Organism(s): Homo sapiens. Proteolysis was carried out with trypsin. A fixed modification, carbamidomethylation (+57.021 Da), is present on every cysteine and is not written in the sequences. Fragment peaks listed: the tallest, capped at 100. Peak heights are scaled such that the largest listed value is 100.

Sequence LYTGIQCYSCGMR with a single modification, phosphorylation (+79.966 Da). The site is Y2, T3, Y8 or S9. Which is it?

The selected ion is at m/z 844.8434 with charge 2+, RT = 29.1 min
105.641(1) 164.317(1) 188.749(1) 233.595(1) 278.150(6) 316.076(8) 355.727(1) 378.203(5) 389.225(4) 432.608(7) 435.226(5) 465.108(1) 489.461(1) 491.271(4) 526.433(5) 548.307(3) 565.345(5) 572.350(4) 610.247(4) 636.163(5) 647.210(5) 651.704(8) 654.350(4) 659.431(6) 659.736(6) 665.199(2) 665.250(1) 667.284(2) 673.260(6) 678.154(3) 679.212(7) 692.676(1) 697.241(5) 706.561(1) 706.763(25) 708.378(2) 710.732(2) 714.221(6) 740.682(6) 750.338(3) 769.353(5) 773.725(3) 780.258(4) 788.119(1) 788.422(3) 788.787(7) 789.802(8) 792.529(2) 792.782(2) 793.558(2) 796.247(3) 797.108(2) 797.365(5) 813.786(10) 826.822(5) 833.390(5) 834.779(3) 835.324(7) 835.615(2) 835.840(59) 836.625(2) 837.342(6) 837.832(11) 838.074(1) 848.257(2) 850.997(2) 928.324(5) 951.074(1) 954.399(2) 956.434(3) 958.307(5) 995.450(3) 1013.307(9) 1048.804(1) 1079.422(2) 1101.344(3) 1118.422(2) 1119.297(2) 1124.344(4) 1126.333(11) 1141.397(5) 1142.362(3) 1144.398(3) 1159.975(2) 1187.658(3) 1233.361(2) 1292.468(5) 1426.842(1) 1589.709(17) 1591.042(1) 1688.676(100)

The ions y5 at 610.247 and b8 at 1079.422 fit Y8 and not S9. Putting the modification on Y8 matches b3 at 378.203, b4 at 435.226 and y7 at 1013.307; putting it on T3 does not. There is a fit between b3 at 378.203, y11++ at 706.763 and y7 at 1013.307 and Y8, and none between b3 at 378.203, y11++ at 706.763 and y7 at 1013.307 and Y2. It is on Y8, making the peptide LYTGIQCY[Phospho]SCGMR.

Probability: 0.98
Fragment annotation: 378.20 -> b3 | 435.23 -> b4 | 548.31 -> b5 | 610.25 -> y5 | 706.76 -> y11++ | 835.84 -> parent-H2O++ | 1013.31 -> y7 | 1079.42 -> b8 | 1124.34 -> y8-NH3 | 1688.68 -> parent